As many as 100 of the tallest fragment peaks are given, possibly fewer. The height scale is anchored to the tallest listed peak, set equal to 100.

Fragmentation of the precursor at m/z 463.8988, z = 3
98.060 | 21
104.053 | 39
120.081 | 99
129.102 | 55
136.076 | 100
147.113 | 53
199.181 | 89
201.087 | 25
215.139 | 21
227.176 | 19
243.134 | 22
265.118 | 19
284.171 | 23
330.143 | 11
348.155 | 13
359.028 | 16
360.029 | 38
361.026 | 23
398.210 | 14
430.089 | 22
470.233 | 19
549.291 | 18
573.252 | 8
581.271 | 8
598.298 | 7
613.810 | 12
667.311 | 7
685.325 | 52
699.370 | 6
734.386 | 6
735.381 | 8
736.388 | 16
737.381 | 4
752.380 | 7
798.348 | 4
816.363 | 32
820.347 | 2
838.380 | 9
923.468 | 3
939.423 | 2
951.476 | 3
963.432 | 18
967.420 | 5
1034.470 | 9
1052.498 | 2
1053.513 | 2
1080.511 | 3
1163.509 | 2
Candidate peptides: {"IIEAFMSQGEHK": "99%"}
Modifications: none | Molecular formula: C61H96N16O19S | Calculated monoisotopic mass: 1388.6758 Da | Mass error: -0.9 ppm | Cleavages seen: 9 of 11 | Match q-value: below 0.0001 | Source protein: Protein ELYS (Ahctf1, Q8CJF7) | Residues: 846-857 | Order not shown by the fragments: G9-E10
Explained peaks: 104.053 -> immonium M | 120.081 -> immonium F | 129.102 -> y1-H2O+ | 147.113 -> y1+ | 199.181 -> a2+ | 201.087 -> internal EA | 215.139 -> internal IE-CO | 227.176 -> b2+ | 243.134 -> internal IE | 284.171 -> y2+ | 330.143 -> internal EAF-H2O | 348.155 -> internal EAF | 470.233 -> y4+ | 573.252 -> y10-H2O++ | 581.271 -> y5-NH3+ | 598.298 -> y5+ | 667.311 -> y6-H2O+ | 685.325 -> y6+ | 798.348 -> y7-H2O+ | 816.363 -> y7+ | 963.432 -> y8+ | 1034.470 -> y9+ | 1163.509 -> y10+

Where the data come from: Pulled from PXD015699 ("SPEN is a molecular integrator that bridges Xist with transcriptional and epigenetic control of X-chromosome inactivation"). Source species: Mus musculus. Sample details: material: nuclear extract; extract: GFP-trap immunoprecipitate. The enzyme used for digestion was trypsin. For these measurements the instrument was Q Exactive HF-X and fragmentation was done by HCD.